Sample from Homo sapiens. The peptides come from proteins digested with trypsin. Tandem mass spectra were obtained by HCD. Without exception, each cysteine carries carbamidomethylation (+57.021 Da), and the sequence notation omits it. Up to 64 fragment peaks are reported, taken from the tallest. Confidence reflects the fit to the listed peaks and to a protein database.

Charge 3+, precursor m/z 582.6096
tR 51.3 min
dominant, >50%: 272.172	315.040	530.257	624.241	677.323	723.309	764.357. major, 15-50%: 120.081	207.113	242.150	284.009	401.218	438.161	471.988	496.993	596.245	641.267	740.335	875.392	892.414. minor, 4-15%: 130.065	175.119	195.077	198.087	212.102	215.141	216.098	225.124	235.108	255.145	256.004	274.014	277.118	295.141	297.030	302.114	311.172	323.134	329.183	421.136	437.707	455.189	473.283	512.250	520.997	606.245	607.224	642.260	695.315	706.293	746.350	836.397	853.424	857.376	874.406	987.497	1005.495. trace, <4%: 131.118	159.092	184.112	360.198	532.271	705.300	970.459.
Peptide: (-17.03)-QTQDWVLQSFEEPR
Reliability: very high, 99%
Modifications: cyclisation to pyroglutamate on the N-terminus | Chemical formula: C78H112N20O26 | Precursor error: +0.7 ppm | Observed mass: 1744.807 Da
Peak assignments: y1+ at 175.119 | y2+ at 272.172 | y3+ at 401.218 | y4+ at 530.257 | y5+ at 677.323 | y6+ at 764.357 | y7+ at 892.414 | y8+ at 1005.495 | b5+ at 642.260 | y2-NH3+ at 255.145 | y4-H2O+ at 512.250 | y6-H2O+ at 746.350 | y7-H2O+ at 874.406 | y7-NH3+ at 875.392 | y7-H2O++ at 437.707 | y8-H2O+ at 987.497 | b2-H2O+ at 195.077 | b3-H2O+ at 323.134 | b4-H2O+ at 438.161 | b5-H2O+ at 624.241 | b6-H2O+ at 723.309 | b7-H2O+ at 836.397 | internal QS-H2O at 198.087 | internal SF-CO at 207.113 | internal QS at 216.098 | internal SF at 235.108 | internal LQ at 242.150 | internal FE at 277.118 | internal DW at 302.114 | internal LQS-H2O at 311.172 | internal LQS at 329.183 | imm. F at 120.081 | imm. W at 159.092